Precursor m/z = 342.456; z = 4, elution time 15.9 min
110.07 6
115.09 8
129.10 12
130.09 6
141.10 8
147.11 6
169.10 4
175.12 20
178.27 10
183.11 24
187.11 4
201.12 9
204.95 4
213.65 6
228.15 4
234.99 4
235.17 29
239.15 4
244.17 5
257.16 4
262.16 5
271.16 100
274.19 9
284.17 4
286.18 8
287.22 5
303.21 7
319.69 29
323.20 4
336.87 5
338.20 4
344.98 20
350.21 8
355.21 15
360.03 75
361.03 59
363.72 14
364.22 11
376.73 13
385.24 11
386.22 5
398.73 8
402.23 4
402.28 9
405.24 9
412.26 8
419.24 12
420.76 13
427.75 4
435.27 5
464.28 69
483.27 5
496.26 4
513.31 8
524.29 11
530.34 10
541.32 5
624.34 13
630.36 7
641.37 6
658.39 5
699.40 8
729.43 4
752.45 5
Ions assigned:
- y1, 147.11
- y2, 303.21
- y3, 402.28
- y4, 530.34
- y5, 658.39
- y6, 729.43
- b3^2, 213.65
- b4, 541.32
- b4^2, 271.16
- b5^2, 319.69
- b6^2, 355.21
- b7^2, 419.24
- b8^2, 483.27
- y1-H2O, 129.10
- y1-NH3, 130.09
- y2-NH3, 286.18
- y4-NH3, 513.31
- y4-NH3^2, 257.16
- y5-NH3, 641.37
- b4-NH3, 524.29
- b4-H2O^2, 262.16
- precursor-NH3^4, 338.20
Potential peptides:
- RLRDPAQQVRK	0.99
PTMs: none | Elemental formula: C57H103N23O16 | Calculated mass: 1365.7953 Da | Explained intensity: 34% | Cleavages seen: 8 of 10 | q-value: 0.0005 | Protein match: Condensin complex subunit 1 (NCAPD2, Q15021) | Taxon: Homo sapiens | Neutral mass: 1365.795 Da | Order taken from the database: R1-R3

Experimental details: In terms of species, the sample is from Homo sapiens. The sample: clinical group: acute myeloid leukemia; extract: HLA-bound peptides (immunoprecipitation). No digest: the peptides were measured without adding a protease. Fragmentation method: HCD.